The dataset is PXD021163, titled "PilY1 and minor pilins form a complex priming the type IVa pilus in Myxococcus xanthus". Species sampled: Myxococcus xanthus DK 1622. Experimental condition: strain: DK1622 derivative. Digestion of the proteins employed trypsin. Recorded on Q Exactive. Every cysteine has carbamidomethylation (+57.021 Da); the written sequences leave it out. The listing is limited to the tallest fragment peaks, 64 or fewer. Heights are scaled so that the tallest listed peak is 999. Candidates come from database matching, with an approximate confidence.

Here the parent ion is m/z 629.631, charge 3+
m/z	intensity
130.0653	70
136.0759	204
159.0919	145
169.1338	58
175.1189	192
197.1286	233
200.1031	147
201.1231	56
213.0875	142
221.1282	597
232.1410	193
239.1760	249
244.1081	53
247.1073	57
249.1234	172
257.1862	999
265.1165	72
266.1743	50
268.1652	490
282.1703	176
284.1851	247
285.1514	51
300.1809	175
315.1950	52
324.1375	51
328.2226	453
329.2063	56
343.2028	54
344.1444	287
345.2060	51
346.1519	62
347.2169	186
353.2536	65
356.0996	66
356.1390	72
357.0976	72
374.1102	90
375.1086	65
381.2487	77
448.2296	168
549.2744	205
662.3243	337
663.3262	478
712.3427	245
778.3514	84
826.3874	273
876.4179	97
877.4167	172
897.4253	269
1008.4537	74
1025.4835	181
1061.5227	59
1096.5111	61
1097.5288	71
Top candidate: TFADGWLAQANYTWSR
How sure: 99%
Modifications: none
Formula: C87H119N23O25
Theoretical neutral mass: 1885.8747 Da
Bond coverage: 9 of 15
Interpreted peaks:
130.0653	70	unknown
136.0759	204	immonium Y
159.0919	145	immonium W
169.1338	58	unknown
175.1189	192	y1
197.1286	233	unknown
200.1031	147	unknown
201.1231	56	unknown
213.0875	142	unknown
221.1282	597	a2
232.1410	193	unknown
239.1760	249	unknown
244.1081	53	unknown
247.1073	57	unknown
249.1234	172	b2
257.1862	999	unknown
265.1165	72	unknown
266.1743	50	unknown
268.1652	490	unknown
282.1703	176	unknown
284.1851	247	unknown
285.1514	51	unknown
300.1809	175	unknown
315.1950	52	unknown
324.1375	51	unknown
328.2226	453	unknown
329.2063	56	unknown
343.2028	54	unknown
344.1444	287	unknown
345.2060	51	unknown
346.1519	62	unknown
347.2169	186	unknown
353.2536	65	unknown
356.0996	66	unknown
356.1390	72	unknown
357.0976	72	unknown
374.1102	90	unknown
375.1086	65	unknown
381.2487	77	unknown
448.2296	168	y3
549.2744	205	y4
662.3243	337	unknown
663.3262	478	unknown
712.3427	245	y5
778.3514	84	unknown
826.3874	273	y6
876.4179	97	unknown
877.4167	172	unknown
897.4253	269	y7
1008.4537	74	y8-NH3
1025.4835	181	y8
1061.5227	59	b10
1096.5111	61	y9
1097.5288	71	unknown